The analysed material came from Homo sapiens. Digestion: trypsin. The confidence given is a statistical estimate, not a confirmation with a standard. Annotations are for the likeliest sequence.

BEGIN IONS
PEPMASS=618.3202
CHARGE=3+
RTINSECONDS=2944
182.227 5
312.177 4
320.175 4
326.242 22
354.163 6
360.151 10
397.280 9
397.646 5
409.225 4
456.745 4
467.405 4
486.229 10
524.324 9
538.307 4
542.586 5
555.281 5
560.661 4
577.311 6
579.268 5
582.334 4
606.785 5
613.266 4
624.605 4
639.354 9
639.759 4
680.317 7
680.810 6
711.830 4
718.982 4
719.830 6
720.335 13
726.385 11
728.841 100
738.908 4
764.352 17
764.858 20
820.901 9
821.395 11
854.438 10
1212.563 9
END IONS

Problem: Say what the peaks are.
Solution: 728.84 (y(12)++), 326.24 (b(3)), 764.86 (y(13)++ isotope), 764.35 (y(13)++), 720.34 (y(12)-NH3++), 726.39 (y(6)), 360.15 (int. PFD), 854.44 (y(7)), 1212.56 (y(10)), 639.35 (y(5)), 524.32 (y(4)), 397.28 (b(4)), 820.90 (y(14)++), 680.32 (y(11)++), 719.83 (y(12)-H2O++), 606.79 (y(10)++), 312.18 (y(2))

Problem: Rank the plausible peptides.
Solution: VILAPFDNEQSDLVHR
Match confidence: 99%

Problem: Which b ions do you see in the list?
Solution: b3 and b4.

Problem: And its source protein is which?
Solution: 26S proteasome non-ATPase regulatory subunit 12 (PSMD12, O00232), residues 274 to 289.